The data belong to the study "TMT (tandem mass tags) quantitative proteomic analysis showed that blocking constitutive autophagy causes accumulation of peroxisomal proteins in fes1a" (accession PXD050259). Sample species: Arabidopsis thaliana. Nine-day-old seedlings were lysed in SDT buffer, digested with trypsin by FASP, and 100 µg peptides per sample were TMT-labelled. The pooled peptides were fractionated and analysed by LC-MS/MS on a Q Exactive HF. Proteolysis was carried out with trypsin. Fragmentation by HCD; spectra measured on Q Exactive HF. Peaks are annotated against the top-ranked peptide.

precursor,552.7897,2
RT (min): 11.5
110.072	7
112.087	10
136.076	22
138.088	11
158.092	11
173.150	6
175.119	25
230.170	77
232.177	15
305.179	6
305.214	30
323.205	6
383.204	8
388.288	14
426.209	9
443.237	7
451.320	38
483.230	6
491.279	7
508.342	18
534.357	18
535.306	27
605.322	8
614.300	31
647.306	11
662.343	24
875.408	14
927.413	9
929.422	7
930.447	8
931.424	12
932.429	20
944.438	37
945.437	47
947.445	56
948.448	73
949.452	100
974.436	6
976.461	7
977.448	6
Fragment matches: 175.119 y1 +R, 443.237 y5, 614.300 y8 +GGG, 491.279 b2 +[TMTpro]-GE, 605.322 b4 +GG, 662.343 b5 +G, 158.092 y1-NH3, 426.209 y5-NH3, 483.230 y6-NH3, 112.087 immonium R-NH3, 305.214 tag ion
Assignment: [TMTpro]-GEGGGPGGGR
Confidence: high, 90%
Other contenders: none
Molecular formula: C38[13C]7H74N14[15N]2O16; Calculated mass: 1103.5644 Da; Matched intensity: 20%; Bonds covered: 4 of 9; Observed mass: 1103.565 Da